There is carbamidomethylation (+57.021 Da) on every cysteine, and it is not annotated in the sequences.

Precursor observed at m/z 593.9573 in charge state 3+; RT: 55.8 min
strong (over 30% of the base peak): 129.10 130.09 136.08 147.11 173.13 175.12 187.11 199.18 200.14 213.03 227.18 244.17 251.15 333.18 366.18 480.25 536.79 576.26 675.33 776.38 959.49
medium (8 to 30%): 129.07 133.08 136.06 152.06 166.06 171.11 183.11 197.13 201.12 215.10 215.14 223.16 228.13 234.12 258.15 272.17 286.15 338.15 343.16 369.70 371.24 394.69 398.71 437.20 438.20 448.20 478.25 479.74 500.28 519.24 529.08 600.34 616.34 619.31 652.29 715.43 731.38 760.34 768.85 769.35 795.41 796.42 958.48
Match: none found
Neutral mass: 1778.850 Da

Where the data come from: The study's record names Caenorhabditis elegans and Homo sapiens. Proteins were cut into peptides with trypsin. MS2 spectra: HCD, acquired on Q Exactive HF.